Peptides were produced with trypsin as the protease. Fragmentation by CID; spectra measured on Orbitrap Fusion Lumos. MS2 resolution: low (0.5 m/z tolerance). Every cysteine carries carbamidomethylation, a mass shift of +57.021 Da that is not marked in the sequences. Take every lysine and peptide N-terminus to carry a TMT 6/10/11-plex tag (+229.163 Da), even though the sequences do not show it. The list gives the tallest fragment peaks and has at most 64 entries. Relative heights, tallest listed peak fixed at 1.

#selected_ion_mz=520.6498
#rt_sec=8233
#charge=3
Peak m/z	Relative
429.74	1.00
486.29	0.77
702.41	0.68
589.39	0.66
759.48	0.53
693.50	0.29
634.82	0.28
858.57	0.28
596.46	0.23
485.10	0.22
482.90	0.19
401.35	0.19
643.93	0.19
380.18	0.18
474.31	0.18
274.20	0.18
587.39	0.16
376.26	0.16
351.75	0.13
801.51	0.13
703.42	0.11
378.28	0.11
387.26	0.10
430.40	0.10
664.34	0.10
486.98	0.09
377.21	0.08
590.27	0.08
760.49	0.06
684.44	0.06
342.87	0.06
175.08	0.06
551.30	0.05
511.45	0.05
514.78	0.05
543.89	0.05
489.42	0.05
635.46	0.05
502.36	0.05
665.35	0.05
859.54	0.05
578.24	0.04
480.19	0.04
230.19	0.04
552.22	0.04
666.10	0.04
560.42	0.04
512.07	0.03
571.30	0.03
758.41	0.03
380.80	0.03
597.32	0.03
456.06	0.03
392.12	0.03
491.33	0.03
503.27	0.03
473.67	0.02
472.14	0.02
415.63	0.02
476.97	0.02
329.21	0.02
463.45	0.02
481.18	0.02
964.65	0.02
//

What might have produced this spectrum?
#1 VPGLYVIDSIVR | 0.99

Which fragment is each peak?
175.08 [y1], 274.20 [y2], 387.26 [y3], 474.31 [y4], 589.39 [y5], 702.41 [y6], 351.75 [y6++], 801.51 [y7], 401.35 [y7++], 964.65 [y8], 482.90 [y8++], 329.21 [b1], 596.46 [b4], 759.48 [b5], 858.57 [b6], 429.74 [b6++], 486.29 [b7++], 543.89 [b8++], 587.39 [b9++], 643.93 [b10++], 693.50 [b11++], 571.30 [y5-H2O], 634.82 [b10-H2O++], 590.27 [y5 isotope], 597.32 [b4 isotope], 703.42 [y6 isotope], 760.49 [b5 isotope], 859.54 [b6 isotope]

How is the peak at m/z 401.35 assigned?
Peak m/z 401.35 -> y7++: the last 7 residues (VIDSIVR), charge 2+.

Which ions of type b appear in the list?
b1, b4, b5, b6, b7, b8, b9, b10 and b11.

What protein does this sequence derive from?
SR-related and CTD-associated factor 4 (SCAF4, O95104), residues 60 to 71 (shared; other genes: 1).

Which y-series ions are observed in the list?
y1, y2, y3, y4, y5, y6, y7 and y8.